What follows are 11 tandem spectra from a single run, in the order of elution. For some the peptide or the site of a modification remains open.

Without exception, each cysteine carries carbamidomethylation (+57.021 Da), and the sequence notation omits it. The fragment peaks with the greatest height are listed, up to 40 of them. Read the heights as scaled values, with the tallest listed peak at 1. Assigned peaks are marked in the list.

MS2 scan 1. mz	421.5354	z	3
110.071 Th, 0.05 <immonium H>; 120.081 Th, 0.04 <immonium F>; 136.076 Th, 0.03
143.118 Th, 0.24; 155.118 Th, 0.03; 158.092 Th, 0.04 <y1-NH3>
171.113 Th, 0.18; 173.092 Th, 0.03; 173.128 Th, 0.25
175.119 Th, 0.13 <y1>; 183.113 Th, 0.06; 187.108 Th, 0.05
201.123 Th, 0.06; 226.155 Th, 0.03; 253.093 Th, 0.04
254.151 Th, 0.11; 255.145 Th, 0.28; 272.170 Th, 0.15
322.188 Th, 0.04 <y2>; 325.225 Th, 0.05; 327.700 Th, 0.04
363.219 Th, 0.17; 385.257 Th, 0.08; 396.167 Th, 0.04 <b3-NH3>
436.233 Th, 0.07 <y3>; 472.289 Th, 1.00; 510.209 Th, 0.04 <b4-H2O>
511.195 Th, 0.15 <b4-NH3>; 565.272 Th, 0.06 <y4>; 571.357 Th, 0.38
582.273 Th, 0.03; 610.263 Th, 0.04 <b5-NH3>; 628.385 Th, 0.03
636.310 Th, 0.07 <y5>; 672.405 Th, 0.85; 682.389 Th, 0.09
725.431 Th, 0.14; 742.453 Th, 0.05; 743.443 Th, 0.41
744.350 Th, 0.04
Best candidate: QFHDVAENFR
Probability: 0.90
PTMs: none | Calculated monoisotopic mass: 1261.5840 Da | Mass error: +0.3 ppm | Cleavages seen: 5 of 9 | Protein's organism: Mycobacterium tuberculosis
Likely interfering peptide: VATVSLPR (2+), giving 171.11 (b2); 272.17 (y2); 385.26 (y3); 472.29 (y4); 571.36 (y5); 672.41 (y6); 743.44 (y7)

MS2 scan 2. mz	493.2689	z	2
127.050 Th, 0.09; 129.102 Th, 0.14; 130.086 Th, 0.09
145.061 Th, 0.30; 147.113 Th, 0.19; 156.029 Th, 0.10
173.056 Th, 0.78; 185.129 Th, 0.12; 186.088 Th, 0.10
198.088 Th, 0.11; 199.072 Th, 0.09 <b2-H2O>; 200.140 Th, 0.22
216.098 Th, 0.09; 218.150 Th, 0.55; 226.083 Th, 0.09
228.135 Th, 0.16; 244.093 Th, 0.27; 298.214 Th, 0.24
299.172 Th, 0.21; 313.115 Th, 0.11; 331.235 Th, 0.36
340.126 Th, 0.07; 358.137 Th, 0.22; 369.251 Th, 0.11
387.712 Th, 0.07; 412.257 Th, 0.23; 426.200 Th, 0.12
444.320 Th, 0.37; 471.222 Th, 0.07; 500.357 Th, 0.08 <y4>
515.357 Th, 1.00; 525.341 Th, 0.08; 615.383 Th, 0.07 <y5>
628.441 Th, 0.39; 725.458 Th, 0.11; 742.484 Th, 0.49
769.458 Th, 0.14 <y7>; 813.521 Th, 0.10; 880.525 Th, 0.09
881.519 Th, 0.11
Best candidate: TDGPDVLLR
Probability: 0.90
PTMs: none | Calculated monoisotopic mass: 984.5240 Da | Mass error: -0.8 ppm | Cleavages seen: 3 of 8 | Protein's organism: Mycobacterium tuberculosis
Likely interfering peptide: DGANIALIAK (2+), giving 147.11 (y1); 173.06 (b2); 218.15 (y2); 244.09 (b3); 331.24 (y3); 358.14 (b4); 444.32 (y4); 471.22 (b5); 515.36 (y5); 628.44 (y6); 742.48 (y7); 813.52 (y8)

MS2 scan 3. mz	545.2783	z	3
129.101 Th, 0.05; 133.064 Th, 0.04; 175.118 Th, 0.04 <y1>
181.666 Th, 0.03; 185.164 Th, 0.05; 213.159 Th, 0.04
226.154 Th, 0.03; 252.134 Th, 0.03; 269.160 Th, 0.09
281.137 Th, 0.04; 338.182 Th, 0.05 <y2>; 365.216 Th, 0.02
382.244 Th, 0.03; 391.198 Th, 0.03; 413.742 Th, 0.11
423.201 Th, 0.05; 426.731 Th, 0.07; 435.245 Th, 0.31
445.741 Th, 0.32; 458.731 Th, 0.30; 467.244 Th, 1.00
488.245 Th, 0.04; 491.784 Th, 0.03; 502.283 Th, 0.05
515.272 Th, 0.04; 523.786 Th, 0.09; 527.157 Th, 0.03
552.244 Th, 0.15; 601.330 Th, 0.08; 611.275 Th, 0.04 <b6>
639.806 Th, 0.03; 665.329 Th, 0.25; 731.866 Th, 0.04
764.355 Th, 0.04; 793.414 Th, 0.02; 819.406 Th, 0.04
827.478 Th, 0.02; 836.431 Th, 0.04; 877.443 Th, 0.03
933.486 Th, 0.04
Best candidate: STGDIHSLVIASDYR
Probability: 0.60

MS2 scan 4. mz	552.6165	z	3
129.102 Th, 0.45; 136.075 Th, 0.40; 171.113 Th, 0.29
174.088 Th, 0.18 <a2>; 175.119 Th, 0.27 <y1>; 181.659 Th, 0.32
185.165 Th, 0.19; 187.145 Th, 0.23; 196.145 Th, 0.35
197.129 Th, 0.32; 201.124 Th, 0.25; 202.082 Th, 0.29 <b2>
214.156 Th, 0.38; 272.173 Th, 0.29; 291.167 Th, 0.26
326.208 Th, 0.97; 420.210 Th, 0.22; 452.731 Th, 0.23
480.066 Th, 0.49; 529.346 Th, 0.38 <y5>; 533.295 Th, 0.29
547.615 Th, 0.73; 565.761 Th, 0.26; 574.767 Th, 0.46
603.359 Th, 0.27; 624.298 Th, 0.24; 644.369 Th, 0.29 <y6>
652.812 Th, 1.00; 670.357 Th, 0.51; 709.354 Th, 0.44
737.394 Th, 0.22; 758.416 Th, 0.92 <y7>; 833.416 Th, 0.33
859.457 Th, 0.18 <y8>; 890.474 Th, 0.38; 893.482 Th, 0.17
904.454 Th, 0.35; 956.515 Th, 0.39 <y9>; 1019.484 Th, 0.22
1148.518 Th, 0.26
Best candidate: NSDLGVNPTNDGALIR
Probability: 0.90
PTMs: none | Calculated monoisotopic mass: 1654.8275 Da | Mass error: +0.1 ppm | Cleavages seen: 7 of 15 | Protein's organism: Mycobacterium tuberculosis

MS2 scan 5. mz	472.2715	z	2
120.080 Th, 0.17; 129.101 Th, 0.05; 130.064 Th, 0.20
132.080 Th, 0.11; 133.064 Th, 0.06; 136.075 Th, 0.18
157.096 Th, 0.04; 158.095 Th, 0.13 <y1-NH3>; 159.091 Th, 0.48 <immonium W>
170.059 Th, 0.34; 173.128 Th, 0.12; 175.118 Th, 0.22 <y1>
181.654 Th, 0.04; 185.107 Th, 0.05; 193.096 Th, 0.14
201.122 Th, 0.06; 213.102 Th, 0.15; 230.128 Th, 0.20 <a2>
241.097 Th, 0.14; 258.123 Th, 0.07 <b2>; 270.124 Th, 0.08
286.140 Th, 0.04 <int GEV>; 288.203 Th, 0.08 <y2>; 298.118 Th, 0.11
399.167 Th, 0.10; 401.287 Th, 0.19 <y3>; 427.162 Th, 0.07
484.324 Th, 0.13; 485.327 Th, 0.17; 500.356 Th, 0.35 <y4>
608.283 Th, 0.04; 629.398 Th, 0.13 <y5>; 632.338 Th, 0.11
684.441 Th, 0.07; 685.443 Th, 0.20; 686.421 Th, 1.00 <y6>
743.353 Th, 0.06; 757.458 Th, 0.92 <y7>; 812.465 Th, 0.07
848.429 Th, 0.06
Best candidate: WAGEVLLR
Probability: 0.99
PTMs: none | Calculated monoisotopic mass: 942.5287 Da | Mass error: -0.3 ppm | Cleavages seen: 7 of 7

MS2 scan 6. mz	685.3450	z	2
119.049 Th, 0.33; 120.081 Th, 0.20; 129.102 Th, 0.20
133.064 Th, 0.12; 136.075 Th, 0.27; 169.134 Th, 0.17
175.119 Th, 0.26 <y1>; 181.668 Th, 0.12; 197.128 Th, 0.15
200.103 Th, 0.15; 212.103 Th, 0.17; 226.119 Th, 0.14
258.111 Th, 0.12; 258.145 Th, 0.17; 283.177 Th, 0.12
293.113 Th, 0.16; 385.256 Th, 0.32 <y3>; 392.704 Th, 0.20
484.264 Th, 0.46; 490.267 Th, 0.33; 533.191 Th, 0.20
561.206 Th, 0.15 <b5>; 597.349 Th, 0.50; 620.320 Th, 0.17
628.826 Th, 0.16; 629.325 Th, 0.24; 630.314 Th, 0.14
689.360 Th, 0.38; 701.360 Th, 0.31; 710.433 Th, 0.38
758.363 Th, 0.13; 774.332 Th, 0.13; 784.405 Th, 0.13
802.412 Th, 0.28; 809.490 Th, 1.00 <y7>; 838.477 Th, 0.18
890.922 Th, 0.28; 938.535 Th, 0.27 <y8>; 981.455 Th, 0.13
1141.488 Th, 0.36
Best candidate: DGMQEPLVDPLR
Probability: 0.90
PTMs: none | Calculated monoisotopic mass: 1368.6708 Da | Mass error: +3.4 ppm | Cleavages seen: 4 of 11 | Protein's organism: Mycobacterium tuberculosis

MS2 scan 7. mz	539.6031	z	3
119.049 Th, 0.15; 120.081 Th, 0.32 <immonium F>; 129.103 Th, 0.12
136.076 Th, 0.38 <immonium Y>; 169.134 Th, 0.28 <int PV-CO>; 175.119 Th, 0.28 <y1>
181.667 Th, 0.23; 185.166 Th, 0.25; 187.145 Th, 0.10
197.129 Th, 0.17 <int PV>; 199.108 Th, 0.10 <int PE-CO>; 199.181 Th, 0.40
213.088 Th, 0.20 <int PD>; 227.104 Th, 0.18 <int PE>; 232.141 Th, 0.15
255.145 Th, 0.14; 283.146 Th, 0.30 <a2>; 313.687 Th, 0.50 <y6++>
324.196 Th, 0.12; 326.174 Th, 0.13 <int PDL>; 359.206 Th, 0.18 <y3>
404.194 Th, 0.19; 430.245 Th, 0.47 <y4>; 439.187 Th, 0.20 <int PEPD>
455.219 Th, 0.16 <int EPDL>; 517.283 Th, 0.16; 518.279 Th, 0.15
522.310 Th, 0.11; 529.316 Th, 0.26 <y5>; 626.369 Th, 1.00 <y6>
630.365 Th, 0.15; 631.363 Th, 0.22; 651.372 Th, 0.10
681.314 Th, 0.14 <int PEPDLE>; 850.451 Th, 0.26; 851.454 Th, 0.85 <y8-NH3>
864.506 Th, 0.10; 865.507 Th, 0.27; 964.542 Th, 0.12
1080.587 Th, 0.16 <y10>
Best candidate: YFPEPDLEPVAPSR
Probability: 0.90
PTMs: none | Calculated monoisotopic mass: 1615.7882 Da | Mass error: -0.5 ppm | Cleavages seen: 6 of 13 | Protein's organism: Mycobacterium tuberculosis

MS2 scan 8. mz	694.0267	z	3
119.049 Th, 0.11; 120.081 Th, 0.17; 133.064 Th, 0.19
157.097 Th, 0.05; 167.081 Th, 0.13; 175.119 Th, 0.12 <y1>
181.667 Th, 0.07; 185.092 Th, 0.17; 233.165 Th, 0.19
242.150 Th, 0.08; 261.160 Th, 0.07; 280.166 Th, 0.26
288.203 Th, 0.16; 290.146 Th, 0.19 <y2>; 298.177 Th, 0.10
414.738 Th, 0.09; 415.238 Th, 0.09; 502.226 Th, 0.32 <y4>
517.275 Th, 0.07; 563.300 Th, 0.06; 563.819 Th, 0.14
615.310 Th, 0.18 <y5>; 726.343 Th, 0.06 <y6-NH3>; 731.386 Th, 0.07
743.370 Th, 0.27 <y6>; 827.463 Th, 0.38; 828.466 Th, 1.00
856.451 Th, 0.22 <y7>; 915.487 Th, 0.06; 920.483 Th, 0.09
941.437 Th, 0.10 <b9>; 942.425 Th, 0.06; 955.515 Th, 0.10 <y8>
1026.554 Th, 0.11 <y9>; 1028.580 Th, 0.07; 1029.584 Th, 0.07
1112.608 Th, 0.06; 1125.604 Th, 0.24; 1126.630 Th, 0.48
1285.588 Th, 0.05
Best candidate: GEGLNQDQVLAVLQLPDDR
Probability: 0.99
PTMs: none | Calculated monoisotopic mass: 2079.0596 Da | Mass error: -0.7 ppm | Cleavages seen: 9 of 18 | Protein's organism: Mycobacterium tuberculosis

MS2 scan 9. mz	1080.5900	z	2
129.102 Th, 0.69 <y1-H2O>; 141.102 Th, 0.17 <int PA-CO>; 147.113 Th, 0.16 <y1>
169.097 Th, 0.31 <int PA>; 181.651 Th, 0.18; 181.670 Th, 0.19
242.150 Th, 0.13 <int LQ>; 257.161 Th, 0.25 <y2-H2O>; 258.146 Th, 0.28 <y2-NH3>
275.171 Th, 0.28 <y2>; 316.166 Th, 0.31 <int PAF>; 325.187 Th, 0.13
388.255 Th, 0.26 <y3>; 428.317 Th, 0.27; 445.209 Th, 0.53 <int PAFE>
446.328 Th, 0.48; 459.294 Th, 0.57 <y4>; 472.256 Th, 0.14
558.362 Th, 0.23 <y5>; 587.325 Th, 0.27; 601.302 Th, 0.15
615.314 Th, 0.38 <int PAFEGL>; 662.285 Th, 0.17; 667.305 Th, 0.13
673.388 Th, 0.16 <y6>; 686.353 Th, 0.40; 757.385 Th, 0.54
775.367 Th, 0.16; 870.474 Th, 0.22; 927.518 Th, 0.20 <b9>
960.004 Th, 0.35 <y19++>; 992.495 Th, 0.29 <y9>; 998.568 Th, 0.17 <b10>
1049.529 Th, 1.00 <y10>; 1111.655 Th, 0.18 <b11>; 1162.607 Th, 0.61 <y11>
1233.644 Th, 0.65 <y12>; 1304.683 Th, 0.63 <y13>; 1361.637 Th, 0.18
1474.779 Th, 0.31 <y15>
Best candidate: LKPAFEGLAALGGFDDVALQK
Probability: 0.99
PTMs: none | Calculated monoisotopic mass: 2159.1627 Da | Mass error: +1.3 ppm | Cleavages seen: 13 of 20 | Protein's organism: Mycobacterium tuberculosis

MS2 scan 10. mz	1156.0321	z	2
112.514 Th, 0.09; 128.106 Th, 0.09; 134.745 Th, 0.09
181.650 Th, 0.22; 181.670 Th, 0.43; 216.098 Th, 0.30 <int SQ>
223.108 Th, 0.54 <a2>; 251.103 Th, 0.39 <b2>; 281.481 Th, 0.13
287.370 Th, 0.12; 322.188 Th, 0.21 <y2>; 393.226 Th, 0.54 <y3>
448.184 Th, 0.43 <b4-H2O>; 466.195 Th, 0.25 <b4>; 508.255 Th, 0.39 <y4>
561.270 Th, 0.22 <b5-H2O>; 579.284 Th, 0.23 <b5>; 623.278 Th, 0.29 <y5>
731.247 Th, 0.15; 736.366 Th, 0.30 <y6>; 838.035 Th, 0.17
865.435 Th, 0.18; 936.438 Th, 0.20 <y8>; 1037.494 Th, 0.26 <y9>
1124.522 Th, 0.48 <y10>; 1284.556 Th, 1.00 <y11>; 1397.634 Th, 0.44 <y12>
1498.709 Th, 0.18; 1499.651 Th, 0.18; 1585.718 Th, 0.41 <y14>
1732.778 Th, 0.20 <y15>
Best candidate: SYSQIFSTLCSTAEIDDAFR
Probability: 0.99
PTMs: only the fixed ones | Calculated monoisotopic mass: 2310.0474 Da | Mass error: +1.0 ppm | Cleavages seen: 14 of 19 | Protein's organism: Mycobacterium tuberculosis

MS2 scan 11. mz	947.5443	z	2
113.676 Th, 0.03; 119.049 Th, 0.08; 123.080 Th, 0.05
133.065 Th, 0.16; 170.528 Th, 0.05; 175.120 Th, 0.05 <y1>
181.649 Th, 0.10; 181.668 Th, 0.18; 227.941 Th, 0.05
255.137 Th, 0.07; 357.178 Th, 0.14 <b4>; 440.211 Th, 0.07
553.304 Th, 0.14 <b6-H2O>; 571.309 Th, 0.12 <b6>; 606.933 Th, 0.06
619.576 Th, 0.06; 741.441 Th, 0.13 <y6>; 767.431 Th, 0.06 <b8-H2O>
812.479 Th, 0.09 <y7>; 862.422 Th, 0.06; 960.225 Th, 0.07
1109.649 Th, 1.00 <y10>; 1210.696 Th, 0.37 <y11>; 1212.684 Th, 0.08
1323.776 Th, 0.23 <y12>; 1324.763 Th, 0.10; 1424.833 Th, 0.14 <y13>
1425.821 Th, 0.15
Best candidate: DALGLTLTPSLAPWVALR
Probability: 0.90
PTMs: none | Calculated monoisotopic mass: 1893.0724 Da | Mass error: +0.9 ppm | Cleavages seen: 8 of 17 | Protein's organism: Mycobacterium tuberculosis

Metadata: In terms of species, the sample is from Mycobacterium tuberculosis H37Rv. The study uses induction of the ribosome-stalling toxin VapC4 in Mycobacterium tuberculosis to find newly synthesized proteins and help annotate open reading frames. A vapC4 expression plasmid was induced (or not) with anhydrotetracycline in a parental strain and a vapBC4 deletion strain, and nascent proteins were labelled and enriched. The peptides come from proteins digested with trypsin. MS used: Orbitrap Eclipse.